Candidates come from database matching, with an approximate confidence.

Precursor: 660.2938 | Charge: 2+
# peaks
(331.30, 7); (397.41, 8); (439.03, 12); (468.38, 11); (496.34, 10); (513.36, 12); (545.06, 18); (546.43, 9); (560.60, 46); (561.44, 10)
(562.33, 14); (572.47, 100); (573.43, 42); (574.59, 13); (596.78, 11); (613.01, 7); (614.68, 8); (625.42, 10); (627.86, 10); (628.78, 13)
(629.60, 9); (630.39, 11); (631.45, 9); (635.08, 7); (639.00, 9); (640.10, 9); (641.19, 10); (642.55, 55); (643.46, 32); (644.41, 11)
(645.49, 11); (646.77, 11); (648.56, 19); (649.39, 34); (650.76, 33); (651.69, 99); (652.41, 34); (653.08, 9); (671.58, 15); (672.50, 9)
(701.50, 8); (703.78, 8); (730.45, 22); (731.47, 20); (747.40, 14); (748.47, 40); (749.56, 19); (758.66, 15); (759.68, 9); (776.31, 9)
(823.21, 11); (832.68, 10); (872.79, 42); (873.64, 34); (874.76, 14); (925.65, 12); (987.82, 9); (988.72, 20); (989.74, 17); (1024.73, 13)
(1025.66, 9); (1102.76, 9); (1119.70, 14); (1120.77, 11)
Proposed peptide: AEMDDSVPDAAAK - 99%
Modified residues: none; Molecular formula: C53H86N14O23S; Calculated monoisotopic mass: 1318.5711 Da; Precursor mass error: +1.5 ppm; Explained intensity: 47%; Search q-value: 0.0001; Neutral mass: 1318.573 Da; Order not shown by the fragments: A1-E2, P8-K13
Ion assignments: 572.47 y6, 671.58 y7, 758.66 y8, 873.64 y9, 988.72 y10, 1119.70 y11, 560.60 y11++, 562.33 b5, 649.39 b6, 748.47 b7, 730.45 b7-H2O, 1102.76 b11 or y11-NH3, 651.69 prec-H2O++, 573.43 y6 isotope, 749.56 b7 isotope, 759.68 y8 isotope, 874.76 y9 isotope, 1120.77 y11 isotope

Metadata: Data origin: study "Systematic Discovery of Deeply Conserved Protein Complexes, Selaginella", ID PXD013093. The sample originates from Selaginella moellendorffii. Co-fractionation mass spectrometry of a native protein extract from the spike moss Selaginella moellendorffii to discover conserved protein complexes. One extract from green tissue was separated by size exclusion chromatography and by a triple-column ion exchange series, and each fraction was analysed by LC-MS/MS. Recorded for this sample: run type: fraction series; material: green tissue; extract: native protein extract, size exclusion chromatography; fraction: SEC fraction 20. The peptides come from proteins digested with trypsin. Recorded on Orbitrap Fusion Lumos. Fragment m/z values are accurate only to about 0.5.